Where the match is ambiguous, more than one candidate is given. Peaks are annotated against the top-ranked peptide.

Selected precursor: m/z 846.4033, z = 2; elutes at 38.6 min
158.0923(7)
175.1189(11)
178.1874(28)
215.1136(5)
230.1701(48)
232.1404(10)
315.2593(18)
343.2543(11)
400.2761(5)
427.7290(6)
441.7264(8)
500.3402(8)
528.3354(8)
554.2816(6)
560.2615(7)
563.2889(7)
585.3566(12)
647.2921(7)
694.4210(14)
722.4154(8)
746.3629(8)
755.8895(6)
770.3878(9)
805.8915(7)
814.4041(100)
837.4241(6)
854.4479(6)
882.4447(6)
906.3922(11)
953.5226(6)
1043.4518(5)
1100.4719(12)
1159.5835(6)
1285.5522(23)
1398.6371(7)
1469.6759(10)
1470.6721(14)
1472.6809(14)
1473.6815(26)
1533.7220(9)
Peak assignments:
| m/z | ion |
|---|---|
| 175.1189 | y1 +R |
| 232.1404 | y2 +G |
| 343.2543 | b1 +[TMT6plex]-I |
| 400.2761 | b2 +G |
| 528.3354 | b3 +Q |
| 585.3566 | b4 +G |
| 722.4154 | b5 +H |
| 882.4447 | b6 +C[Carbamidomethyl] |
| 563.2889 | b9^2 +VSG |
| 158.0923 | y1-NH3 |
| 215.1136 | y2-NH3 |
| 560.2615 | y6-CH4SO |
| 647.2921 | y7-CH4SO |
| 746.3629 | y8-CH4SO |
| 906.3922 | y9-CH4SO |
| 1043.4518 | y10-CH4SO |
| 1100.4719 | y11-CH4SO |
| 1285.5522 | y13-CH4SO |
| 554.2816 | b9-H2O^2 |
| 315.2593 | a1 |
| 500.3402 | a3 |
| 694.4210 | a5 |
| 854.4479 | a6 |
| 814.4041 | precursor-CH4SO^2 |
| 230.1701 | tag ion |
ID: [TMT6plex]-IGQGHC[Carbamidomethyl]VSGM[Oxidation]GMGR [likely] / [TMT6plex]-IGQGHC[Carbamidomethyl]VSGMGM[Oxidation]GR [unlikely]
Protein: Fibrillin-1 (FBN1, P35555) | Organism: Homo sapiens | Measured neutral mass: 1690.792 Da

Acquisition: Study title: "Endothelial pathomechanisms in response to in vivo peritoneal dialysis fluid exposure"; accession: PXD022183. Sample origin: Homo sapiens. The study examines how exposure to conventional glucose-based peritoneal dialysis fluid changes the proteome of peritoneal vascular endothelium. Omental arterioles were micro-dissected from biopsies of children on peritoneal dialysis and of age-matched controls with normal renal function, then compared by TMT multiplexed proteomics; a parallel in vitro endothelial cell model tested dialysis fluid with and without alanyl-glutamine. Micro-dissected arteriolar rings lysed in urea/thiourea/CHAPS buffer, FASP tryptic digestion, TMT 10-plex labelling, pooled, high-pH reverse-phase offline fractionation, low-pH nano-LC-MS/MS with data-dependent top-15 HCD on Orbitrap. Proteolysis was carried out with trypsin. Instrument: Q Exactive (fragmentation by HCD).